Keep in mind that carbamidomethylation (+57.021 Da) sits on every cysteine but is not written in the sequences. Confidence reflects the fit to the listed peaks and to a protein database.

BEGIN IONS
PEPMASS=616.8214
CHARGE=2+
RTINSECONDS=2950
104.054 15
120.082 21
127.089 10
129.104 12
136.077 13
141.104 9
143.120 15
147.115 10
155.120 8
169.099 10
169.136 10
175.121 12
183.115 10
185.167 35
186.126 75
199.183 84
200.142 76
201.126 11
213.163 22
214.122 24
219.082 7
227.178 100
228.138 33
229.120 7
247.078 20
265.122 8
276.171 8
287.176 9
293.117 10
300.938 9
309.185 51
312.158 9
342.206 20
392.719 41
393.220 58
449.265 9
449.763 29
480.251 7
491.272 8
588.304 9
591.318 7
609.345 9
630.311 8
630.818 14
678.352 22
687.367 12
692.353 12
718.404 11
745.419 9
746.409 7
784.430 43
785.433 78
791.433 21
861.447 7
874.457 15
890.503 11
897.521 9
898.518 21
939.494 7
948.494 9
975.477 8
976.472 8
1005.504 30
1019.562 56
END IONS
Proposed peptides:
1) NIMELDELQK: probable, 90%
Formula: C52H89N13O19S
Calculated monoisotopic mass: 1231.6118 Da
Intensity explained: 15%
Backbone bonds with an ion: 4 of 9
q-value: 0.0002
Protein: Elongation factor G-binding protein (RAK27_00475, A0AAW9JWP8)
Residues: 197-206
Species: Carnobacterium maltaromaticum
Fragment matches: 104.054 is imm. M, 129.104 is y1-H2O+, 147.115 is y1+, 200.142 is a2+, 228.138 is b2+, 745.419 is y6+, 874.457 is y7+, 1005.504 is y8+

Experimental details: Experimental condition: material: bacterial cells; medium: meat simulation medium; time: exponential growth phase. The protease used was trypsin. The peptide ions were fragmented by HCD; the mass spectrometer was Q Exactive HF-X.